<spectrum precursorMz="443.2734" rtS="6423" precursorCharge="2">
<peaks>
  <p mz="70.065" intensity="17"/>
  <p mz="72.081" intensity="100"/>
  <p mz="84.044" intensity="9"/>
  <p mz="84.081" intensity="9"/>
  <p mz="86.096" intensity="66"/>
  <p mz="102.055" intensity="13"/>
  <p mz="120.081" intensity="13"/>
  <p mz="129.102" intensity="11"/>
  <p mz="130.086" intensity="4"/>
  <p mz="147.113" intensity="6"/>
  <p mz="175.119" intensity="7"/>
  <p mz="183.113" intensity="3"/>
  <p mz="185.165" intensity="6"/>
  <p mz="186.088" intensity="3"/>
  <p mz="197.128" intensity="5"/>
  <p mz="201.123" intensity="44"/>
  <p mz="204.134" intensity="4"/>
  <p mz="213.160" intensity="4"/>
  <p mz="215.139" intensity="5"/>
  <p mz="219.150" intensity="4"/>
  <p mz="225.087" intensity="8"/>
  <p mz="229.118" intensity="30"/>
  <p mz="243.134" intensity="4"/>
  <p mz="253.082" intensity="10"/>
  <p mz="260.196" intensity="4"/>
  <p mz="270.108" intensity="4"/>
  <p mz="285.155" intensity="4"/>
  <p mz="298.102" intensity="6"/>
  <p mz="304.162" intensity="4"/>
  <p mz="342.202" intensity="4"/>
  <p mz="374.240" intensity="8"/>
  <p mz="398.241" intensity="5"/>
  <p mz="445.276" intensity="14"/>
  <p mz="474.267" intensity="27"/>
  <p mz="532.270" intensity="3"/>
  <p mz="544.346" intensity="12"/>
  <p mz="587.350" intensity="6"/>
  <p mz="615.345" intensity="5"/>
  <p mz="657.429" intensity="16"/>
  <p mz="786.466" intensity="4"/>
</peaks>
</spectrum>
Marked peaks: {"147.113": "y1", "260.196": "y2", "374.240": "y3", "445.276": "y4", "544.346": "y5", "657.429": "y6", "786.466": "y7", "229.118": "b2", "342.202": "b3", "129.102": "y1-H2O", "130.086": "y1-NH3", "201.123": "a2", "185.165": "LV-CO internal", "186.088": "AN internal", "213.160": "LV internal", "215.139": "EL-CO internal", "243.134": "EL internal", "285.155": "VAN internal", "398.241": "LVAN internal", "72.081": "immonium V", "84.044": "immonium E-H2O", "84.081": "immonium K-NH3", "86.096": "immonium L/I", "102.055": "immonium E"}
Peptide matches:
#1 VELVANLK (99%)
Modified residues: none | Formula: C40H72N10O12 | Calculated monoisotopic mass: 884.5331 Da | Matched intensity: 75% | Bond coverage: 7 of 7 | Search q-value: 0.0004 | From protein: Large ribosomal subunit protein uL10 (rplJ, P56036) | Residues: 11-18 | Species: Helicobacter pylori | Precursor neutral mass: 884.532 Da

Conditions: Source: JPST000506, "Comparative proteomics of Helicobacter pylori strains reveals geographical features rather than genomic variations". Conditions of this sample: organism: Helicobacter pylori. Protein digestion was performed with trypsin.